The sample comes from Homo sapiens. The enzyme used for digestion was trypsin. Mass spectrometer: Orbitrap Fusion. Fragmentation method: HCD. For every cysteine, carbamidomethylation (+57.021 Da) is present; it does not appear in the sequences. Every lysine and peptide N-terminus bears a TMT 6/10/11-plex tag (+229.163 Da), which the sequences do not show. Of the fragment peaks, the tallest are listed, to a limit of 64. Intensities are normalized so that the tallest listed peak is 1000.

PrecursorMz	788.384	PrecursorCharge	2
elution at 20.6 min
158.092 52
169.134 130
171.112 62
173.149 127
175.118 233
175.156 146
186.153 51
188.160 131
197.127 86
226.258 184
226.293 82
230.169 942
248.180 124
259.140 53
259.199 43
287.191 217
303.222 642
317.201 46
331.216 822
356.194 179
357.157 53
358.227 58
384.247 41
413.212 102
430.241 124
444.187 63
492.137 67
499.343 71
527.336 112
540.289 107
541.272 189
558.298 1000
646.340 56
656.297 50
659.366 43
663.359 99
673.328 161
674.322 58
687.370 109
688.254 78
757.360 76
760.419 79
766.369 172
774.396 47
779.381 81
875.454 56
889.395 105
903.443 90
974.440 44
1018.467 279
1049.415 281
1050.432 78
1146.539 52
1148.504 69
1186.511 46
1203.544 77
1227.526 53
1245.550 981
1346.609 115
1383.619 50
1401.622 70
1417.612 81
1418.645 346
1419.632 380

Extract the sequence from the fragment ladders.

The precursor ion (m/z 788.384, charge 2+) has a neutral mass of 1574.753 Da.

With water plus a proton (19.018) as the starting point, the y ladder from the C-terminus reads:
y1 175.118: +156.100 = R
y? 430.241: +255.123 = a gap, not read here
y? 558.298: +128.057 = Q
y? 673.328: +115.030 = D
y? 889.395: +216.067 = a gap that could be D + T, or E + S
y? 1049.415: +160.020 = C(+57.02)
y? 1245.550: +196.135 = a gap that could be P + V
Remainder from the last y ion to MH+: 330.21 = T with the terminal +229.16

b ladder (N-terminus first), start = proton (1.007):
b1 331.216: +330.209 = T with the terminal +229.16
b3 527.336: +196.120 = a gap that could be P + V
b4 687.370: +160.034 = C(+57.02)
b5 774.396: +87.026 = S
b6 903.443: +129.047 = E
b7 1018.467: +115.024 = D
b8 1146.539: +128.072 = Q
b9 1203.544: +57.005 = G
Last b ion to MH+ minus water: 354.21 = a gap, not read here

Joining the ladders at b 1203.544 and y 175.118: 198.11 = a gap that could be P + T

These steps get as far as T<gap 196.120>CSEDQG<gap 198.11>R, leaving the gaps open.

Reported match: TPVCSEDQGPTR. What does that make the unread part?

- PV: calculated 196.121, observed 196.120
- PT: calculated 198.100, observed 198.11
Calculated mass 1574.756 Da; observed 1574.753 Da.

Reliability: firm, 99%
Peak identities:
158.09 → y1-17
169.13 → internal-PV-28
175.12 → y1
197.13 → internal-PV
230.17 → tag ion
259.14 → y2-17
303.22 → a1
331.22 → b1
356.19 → y3-17
357.16 → internal-PVC
413.21 → y4-17
430.24 → y4
444.19 → internal-PVCS
492.14 → internal-CSED
499.34 → a3
527.34 → b3
540.29 → y5-18
541.27 → y5-17
558.30 → y5
656.30 → y6-17
673.33 → y6
687.37 → b4
688.25 → internal-PVCSED
774.40 → b5
779.38 → precursor-18(2+)
889.40 → y8
903.44 → b6
1018.47 → b7
1049.42 → y9
1146.54 → b8
1148.50 → y10
1186.51 → b9-17
1203.54 → b9
1227.53 → y11-18
1245.55 → y11
1383.62 → b11-18